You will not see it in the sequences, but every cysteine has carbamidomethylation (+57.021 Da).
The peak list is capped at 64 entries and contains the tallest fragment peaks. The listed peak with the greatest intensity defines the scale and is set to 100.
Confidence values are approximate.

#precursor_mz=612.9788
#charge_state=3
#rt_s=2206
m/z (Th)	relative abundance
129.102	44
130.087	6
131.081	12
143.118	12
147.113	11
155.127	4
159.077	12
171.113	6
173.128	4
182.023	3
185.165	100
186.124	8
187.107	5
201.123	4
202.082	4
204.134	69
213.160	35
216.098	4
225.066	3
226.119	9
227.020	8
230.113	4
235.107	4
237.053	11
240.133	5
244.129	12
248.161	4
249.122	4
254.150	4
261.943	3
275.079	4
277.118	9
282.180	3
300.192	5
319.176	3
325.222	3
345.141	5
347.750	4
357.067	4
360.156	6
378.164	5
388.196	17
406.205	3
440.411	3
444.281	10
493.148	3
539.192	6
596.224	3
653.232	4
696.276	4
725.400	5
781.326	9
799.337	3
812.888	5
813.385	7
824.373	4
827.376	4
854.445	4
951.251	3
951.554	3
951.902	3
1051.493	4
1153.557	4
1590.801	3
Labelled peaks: 147.11: y(1); 204.13: y(2); 696.28: y(5); 824.37: y(6); 1051.49: y(8); 812.89: y(14)++; 213.16: b(2); 300.19: b(3); 129.10: y(1)-H2O; 130.09: y(1)-NH3; 186.12: y(2)-H2O; 187.11: y(2)-NH3; 282.18: b(3)-H2O; 185.17: a(2); 131.08: int SA-CO; 159.08: int SA; 173.13: int LS-CO; 201.12: int LS; 216.10: int TN; 230.11: int SAA; 244.13: int DK; 275.08: int NC; 345.14: int SAAD; 493.15: int NCW(+31.99); 813.39: y(14)++ isotope
Best hit: VLSAADKTNIKNCW(+31.99)GK - possible
Observed mass: 1835.915 Da

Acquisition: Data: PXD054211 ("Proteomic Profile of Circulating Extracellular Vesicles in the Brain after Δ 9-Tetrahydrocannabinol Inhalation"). This one is from Rattus norvegicus. Experimental condition: strain: Wistar; material: cerebrospinal fluid extracellular vesicles; extract: size-exclusion EV isolation, RIPA lysis, tryptic digest. The proteins were cleaved with trypsin. The peptides were measured on Q Exactive HF-X.